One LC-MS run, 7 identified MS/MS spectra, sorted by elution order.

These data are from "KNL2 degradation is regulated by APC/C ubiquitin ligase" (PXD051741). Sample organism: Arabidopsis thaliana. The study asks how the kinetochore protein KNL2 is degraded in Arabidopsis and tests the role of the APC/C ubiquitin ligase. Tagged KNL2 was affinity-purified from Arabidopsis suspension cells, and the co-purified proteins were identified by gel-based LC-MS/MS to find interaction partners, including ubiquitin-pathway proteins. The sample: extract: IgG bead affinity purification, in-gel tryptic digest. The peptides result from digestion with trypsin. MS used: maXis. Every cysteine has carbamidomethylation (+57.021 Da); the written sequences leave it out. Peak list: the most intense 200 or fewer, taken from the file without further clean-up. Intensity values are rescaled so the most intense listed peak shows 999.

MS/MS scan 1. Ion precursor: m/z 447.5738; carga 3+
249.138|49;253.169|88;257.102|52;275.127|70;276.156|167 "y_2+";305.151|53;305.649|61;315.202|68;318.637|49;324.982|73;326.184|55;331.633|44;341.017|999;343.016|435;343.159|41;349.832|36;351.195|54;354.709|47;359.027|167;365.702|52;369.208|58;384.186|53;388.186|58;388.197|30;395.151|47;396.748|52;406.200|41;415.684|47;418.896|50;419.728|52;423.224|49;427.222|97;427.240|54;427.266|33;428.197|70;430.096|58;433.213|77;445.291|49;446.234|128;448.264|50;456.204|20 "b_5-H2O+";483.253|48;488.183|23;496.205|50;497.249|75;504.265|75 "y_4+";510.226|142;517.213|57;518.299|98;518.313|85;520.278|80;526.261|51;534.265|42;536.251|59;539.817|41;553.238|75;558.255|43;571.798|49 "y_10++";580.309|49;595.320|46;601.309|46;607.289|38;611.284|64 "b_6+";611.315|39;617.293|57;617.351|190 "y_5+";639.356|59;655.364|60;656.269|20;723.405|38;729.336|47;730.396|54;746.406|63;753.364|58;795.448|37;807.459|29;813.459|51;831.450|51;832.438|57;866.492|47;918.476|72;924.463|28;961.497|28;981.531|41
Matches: {"TPTSSHLLVEEK": 0.90}
Mods: none
Share of listed intensity explained: 9%
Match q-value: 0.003
Order taken from the database: T1-P2, T3-H6, V9-E10, E11-K12

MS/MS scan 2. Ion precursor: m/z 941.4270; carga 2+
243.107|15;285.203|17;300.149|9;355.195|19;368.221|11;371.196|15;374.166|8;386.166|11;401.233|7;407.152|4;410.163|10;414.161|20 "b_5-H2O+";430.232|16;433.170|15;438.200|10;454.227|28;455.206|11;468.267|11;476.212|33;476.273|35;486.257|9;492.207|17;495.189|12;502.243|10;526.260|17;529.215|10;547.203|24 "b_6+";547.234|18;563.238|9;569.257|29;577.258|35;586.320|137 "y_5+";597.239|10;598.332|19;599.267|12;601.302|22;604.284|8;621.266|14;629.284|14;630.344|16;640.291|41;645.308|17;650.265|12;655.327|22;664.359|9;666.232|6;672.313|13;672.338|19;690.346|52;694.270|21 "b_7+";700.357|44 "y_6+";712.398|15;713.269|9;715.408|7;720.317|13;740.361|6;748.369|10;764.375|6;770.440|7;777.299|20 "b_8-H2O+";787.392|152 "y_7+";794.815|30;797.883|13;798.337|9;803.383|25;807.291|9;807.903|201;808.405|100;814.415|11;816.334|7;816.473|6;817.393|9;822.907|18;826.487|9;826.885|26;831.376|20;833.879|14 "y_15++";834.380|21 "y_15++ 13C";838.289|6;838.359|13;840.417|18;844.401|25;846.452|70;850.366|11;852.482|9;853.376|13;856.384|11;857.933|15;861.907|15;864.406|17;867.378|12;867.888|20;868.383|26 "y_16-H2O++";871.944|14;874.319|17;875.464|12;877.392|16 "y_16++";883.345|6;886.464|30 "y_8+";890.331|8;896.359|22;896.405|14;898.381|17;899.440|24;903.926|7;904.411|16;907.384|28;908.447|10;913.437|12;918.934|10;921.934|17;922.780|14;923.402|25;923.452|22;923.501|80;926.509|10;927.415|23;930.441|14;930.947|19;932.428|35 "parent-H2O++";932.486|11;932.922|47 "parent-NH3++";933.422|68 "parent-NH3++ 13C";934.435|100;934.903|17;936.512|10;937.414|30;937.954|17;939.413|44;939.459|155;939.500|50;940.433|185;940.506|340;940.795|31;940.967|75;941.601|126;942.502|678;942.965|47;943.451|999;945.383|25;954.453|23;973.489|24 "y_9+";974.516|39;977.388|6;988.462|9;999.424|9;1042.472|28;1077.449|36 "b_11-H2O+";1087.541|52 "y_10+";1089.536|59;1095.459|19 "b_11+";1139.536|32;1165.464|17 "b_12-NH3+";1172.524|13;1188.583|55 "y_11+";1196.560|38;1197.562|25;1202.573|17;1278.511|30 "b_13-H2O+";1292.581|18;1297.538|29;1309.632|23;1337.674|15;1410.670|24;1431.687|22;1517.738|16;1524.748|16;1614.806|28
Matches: {"AGSSEDFTNSVSNPDNIK": 0.99}
Mods: none
Share of listed intensity explained: 14%
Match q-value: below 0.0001
Order taken from the database: A1-G2, S4-D6, P14-K18

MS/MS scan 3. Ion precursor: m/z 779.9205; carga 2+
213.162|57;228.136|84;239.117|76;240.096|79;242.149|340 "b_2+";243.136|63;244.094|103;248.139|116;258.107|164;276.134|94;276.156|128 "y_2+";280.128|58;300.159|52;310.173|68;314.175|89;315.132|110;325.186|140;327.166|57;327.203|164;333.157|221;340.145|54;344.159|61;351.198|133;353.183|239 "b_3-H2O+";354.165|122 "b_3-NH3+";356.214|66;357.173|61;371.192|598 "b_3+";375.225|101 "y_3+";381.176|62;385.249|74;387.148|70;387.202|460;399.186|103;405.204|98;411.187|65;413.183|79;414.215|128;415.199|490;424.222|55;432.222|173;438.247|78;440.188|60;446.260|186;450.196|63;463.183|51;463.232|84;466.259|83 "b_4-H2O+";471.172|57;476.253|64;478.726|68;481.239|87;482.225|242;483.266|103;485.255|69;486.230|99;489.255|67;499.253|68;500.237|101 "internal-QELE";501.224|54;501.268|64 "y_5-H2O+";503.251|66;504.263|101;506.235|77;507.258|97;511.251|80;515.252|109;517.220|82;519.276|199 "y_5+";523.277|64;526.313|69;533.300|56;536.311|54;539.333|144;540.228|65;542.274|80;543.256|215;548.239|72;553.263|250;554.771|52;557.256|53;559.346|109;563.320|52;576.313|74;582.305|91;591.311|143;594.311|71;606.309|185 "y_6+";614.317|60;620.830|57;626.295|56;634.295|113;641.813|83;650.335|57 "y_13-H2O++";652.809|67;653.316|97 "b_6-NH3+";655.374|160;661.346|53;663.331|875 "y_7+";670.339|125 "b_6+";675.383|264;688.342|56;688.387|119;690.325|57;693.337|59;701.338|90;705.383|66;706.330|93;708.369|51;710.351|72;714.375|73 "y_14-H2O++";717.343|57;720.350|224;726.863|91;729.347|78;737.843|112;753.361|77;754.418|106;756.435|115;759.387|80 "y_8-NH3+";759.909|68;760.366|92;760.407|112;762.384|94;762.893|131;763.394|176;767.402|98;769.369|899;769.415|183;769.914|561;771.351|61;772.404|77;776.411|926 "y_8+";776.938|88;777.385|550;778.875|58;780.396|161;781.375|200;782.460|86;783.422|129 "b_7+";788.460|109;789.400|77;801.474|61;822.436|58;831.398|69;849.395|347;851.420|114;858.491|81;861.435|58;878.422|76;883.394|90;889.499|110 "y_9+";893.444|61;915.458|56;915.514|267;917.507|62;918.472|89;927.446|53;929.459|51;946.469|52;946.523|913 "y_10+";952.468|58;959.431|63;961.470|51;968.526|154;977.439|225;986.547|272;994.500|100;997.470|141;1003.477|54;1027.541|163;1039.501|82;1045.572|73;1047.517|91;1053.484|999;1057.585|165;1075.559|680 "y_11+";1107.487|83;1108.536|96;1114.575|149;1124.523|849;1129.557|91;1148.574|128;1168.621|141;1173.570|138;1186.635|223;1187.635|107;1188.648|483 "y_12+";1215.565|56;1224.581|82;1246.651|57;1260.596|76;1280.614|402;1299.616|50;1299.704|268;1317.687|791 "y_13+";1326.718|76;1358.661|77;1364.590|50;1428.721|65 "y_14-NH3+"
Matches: {"IQELEGLIGSGSVEK": 0.99}
Mods: none
Share of listed intensity explained: 26%
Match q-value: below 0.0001
Order taken from the database: I1-Q2, G11-S12, E14-K15
Probably co-isolated: QFGVAGFEESVETR (2+, m/z 778.37): b_2+ 276.13 | b_3+ 333.16 | b_4+ 432.22 | y_5+ 591.31 | y_6+ 720.35 | y_7+ 849.40 | y_9+ 1053.48 | y_10+ 1124.52 | y_12+ 1280.61

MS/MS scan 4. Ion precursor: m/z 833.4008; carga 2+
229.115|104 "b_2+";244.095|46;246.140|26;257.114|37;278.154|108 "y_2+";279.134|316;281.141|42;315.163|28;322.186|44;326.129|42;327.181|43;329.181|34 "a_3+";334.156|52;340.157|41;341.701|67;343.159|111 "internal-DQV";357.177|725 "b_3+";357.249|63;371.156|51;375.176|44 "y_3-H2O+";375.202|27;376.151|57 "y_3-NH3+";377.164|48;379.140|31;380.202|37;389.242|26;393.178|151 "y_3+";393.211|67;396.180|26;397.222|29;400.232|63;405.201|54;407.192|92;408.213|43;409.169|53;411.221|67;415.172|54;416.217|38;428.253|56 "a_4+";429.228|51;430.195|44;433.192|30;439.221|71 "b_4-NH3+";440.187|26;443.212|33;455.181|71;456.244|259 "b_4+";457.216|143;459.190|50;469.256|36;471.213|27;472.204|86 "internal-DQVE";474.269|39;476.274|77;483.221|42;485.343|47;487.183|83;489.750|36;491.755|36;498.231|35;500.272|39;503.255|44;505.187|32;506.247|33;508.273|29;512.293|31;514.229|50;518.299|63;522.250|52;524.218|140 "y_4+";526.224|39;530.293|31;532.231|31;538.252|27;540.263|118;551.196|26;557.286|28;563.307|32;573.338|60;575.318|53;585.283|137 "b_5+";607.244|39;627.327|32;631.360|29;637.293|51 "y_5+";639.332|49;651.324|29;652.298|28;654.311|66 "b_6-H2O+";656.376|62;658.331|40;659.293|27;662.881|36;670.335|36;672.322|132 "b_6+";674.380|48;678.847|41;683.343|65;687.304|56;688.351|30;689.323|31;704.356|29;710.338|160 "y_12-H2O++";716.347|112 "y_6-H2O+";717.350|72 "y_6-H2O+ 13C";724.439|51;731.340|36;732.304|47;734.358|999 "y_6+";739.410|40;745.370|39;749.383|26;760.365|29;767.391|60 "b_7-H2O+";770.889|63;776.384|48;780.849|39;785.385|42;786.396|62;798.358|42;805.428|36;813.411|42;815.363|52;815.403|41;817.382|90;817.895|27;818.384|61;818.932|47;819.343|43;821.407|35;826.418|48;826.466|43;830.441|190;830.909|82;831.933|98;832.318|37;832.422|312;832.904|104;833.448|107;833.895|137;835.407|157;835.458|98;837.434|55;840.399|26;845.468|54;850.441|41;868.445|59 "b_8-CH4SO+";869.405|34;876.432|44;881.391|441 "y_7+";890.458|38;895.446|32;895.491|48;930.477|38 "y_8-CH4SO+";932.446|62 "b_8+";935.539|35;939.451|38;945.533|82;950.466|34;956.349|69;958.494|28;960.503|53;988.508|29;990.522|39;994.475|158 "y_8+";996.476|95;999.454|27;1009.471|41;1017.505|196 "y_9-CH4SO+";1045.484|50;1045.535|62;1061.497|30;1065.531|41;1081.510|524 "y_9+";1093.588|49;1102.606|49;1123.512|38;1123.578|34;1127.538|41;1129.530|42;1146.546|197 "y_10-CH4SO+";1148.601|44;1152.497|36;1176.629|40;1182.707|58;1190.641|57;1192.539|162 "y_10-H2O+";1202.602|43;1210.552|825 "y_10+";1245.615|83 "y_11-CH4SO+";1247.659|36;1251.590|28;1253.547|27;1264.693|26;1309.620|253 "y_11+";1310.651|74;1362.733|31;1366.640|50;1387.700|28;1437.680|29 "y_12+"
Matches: {"IDQVESLM(ox)PLMDMK": 0.99}
Mods: oxidation on M8
Share of listed intensity explained: 44%
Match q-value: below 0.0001
Order taken from the database: I1-D2, M13-K14

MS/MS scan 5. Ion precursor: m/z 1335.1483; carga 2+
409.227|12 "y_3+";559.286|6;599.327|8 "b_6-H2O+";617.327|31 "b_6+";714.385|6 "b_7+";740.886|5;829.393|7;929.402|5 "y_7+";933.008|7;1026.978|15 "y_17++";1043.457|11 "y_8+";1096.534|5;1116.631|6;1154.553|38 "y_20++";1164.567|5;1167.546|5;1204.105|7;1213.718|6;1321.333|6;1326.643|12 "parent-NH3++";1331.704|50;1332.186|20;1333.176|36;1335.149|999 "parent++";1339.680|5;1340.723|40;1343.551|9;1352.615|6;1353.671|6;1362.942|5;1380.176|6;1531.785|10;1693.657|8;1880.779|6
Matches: {"FITPSAPPTFEEPLVNYNQDAYR": 0.90}
Mods: none
Share of listed intensity explained: 81%
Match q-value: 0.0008
Order taken from the database: F1-T3, P4-A6, P8-V15, Y17-D20, A21-R23

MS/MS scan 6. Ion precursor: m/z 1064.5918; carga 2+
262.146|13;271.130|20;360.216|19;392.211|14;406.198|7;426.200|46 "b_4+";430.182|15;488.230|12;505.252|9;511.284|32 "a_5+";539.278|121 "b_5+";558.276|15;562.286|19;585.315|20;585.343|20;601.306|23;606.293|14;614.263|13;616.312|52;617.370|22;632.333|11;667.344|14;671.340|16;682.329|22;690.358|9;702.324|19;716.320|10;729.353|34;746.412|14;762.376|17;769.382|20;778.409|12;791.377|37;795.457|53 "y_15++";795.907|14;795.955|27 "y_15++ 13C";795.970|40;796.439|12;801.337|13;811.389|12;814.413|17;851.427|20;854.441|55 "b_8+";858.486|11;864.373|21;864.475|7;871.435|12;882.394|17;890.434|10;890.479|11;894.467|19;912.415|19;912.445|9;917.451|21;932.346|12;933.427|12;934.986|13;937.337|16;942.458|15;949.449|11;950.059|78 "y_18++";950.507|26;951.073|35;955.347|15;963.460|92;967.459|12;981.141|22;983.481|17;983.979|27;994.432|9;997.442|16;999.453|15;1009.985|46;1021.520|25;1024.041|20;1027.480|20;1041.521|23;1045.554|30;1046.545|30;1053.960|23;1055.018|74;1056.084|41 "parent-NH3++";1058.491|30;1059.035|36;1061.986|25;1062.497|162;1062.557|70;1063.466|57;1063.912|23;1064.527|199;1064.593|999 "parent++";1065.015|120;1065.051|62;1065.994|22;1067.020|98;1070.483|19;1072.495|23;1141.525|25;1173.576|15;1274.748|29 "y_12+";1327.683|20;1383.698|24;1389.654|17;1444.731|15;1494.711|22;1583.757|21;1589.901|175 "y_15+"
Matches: {"NDPVIPAFPDLHLSPAAILK": 0.90}
Mods: none
Share of listed intensity explained: 39%
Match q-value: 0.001
Order taken from the database: N1-D2, P3-V4, P6-F8, P9-K20

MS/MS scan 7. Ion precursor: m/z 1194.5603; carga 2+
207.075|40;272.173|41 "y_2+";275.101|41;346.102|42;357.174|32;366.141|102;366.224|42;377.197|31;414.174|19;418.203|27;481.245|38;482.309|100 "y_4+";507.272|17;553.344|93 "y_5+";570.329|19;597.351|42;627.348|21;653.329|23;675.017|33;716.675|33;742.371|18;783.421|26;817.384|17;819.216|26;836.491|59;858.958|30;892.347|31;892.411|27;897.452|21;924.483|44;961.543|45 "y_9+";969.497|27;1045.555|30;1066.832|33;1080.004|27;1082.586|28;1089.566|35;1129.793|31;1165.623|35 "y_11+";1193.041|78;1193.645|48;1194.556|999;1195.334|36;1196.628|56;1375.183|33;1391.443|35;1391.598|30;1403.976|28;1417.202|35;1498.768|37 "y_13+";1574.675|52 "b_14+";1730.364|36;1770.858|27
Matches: {"LMADADSGEFWGFFGGFAPLPR": 0.90}
Mods: none
Share of listed intensity explained: 14%
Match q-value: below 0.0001
Order taken from the database: L1-E9, F10-W11, G12-F13, G15-F17, P19-L20, P21-R22